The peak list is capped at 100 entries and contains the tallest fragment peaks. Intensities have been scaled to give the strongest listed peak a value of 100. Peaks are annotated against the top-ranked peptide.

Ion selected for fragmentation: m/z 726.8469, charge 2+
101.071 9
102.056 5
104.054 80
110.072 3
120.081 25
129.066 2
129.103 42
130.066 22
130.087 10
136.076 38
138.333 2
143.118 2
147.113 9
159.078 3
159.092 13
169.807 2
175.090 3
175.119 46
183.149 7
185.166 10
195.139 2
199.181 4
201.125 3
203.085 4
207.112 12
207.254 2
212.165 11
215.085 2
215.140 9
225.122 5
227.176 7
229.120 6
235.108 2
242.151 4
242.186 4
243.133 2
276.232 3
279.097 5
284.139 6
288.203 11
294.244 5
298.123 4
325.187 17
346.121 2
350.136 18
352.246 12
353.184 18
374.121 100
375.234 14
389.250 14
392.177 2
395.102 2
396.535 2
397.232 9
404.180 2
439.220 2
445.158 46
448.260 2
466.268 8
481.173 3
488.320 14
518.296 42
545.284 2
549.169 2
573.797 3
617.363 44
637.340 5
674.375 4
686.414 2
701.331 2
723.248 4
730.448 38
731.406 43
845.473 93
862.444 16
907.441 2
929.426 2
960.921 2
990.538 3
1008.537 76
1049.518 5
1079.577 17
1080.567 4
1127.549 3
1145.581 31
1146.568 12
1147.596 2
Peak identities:
175.12  y1+
288.20  y2+
389.25  y3+
518.30  y4+
617.36  y5+
730.45  y6+
845.47  y7+
1008.54  y8+
1079.58  y9+
374.12  b3+
445.16  b4+
723.25  b6+
215.09  a2+
175.09  internal MA-CO
201.13  internal DL-CO
203.09  internal MA
207.11  internal AY-CO
215.14  internal TI
229.12  internal DL
235.11  internal AY
279.10  internal YD
350.14  internal AYD
481.17  internal MAYD
102.06  immonium E
104.05  immonium M
136.08  immonium Y
Match: C[Pyro-carbamidomethyl]VMAYDLVETIR, 0.55

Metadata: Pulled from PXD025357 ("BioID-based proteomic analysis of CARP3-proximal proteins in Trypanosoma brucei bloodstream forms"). Sample from Trypanosoma brucei. Protease: trypsin. Instrument = Q Exactive. Processing: isotope clusters collapsed and converted to charge 1; other peaks left as measured.